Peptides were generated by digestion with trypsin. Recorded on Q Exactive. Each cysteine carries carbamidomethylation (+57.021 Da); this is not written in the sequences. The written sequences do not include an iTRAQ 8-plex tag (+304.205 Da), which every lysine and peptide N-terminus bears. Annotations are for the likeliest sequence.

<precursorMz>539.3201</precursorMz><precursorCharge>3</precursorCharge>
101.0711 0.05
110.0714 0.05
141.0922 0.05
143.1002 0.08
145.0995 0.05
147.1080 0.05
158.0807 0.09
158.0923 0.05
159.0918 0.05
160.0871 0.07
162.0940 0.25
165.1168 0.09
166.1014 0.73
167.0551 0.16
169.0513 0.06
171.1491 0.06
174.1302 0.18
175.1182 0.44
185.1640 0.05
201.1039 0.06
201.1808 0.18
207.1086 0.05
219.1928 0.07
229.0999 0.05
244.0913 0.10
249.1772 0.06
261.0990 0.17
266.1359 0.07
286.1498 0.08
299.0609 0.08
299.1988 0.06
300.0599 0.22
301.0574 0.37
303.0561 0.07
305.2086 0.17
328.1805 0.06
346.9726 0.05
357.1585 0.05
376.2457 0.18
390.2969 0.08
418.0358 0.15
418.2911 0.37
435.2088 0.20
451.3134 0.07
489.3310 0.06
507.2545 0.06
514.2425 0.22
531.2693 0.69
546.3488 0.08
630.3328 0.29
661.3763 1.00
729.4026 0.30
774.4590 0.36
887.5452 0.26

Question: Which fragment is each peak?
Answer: y(1) +R at 175.1182, y(4) +PMQ at 531.2693, y(4)^2 at 266.1359, y(5) +V at 630.3328, y(6) +V at 729.4026, b(1) +L at 418.2911, b(2) +Q at 546.3488, b(3) +D at 661.3763, b(4) +L at 774.4590, b(5) +L at 887.5452, y(1)-17 at 158.0923, y(2)-17 at 286.1498, y(4)-17 at 514.2425, a(1) at 390.2969, internal PM-28 at 201.1039, internal PM at 229.0999, internal QD at 244.0913, internal PMQ at 357.1585, immonium Q at 101.0711, tag ion at 305.2086

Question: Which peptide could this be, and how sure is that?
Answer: LQDLLVVPMQR (confidence 99%)

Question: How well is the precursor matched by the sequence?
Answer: Theory gives m/z 539.3217; the error is then -3.0 ppm.

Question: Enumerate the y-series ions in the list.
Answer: y1, y4, y5 and y6.

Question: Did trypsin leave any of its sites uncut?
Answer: Missed sites: 0.

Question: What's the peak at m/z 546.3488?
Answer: The peak at m/z 546.3488 is the ion b(2), which here means the first 2 residues (LQ), charge 1+.